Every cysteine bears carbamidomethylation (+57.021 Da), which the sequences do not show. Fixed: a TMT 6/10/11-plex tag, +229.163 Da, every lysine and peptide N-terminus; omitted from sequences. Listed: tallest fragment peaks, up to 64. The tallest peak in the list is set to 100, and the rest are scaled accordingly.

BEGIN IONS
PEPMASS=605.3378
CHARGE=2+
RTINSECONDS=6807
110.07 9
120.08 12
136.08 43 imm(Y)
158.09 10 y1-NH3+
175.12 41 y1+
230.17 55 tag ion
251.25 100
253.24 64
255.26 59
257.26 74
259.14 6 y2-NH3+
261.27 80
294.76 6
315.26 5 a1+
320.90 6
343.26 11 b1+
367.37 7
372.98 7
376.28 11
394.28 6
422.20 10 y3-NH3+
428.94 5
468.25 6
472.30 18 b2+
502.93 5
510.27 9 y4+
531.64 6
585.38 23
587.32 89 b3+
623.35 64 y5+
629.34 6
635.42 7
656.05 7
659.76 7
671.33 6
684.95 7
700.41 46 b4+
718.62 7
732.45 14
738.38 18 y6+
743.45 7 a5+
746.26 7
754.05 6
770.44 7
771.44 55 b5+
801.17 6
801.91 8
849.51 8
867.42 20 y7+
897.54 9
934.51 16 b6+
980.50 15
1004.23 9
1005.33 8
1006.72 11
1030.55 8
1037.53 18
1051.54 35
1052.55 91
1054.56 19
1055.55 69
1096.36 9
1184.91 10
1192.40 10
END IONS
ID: LEDLAYTR
Reliability: confident, 99%
Chemical formula: C51[13C]4H89N12[15N]O17; Monoisotopic mass: 1208.6604 Da; Precursor mass error: +0.5 ppm; Bond coverage: 7 of 7

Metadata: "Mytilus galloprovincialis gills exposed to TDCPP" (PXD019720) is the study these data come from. Material from Mytilus galloprovincialis was analysed. Sample conditions: run type: fraction series; material: gills; mixed conditions: control, solvent control (acetone) and TDCPP 10 µg/L at 7 and 28 days; extract: high pH reversed-phase peptide fraction; fraction: fraction 3. Enzyme used for proteolysis: trypsin. MS used: LTQ Orbitrap Elite.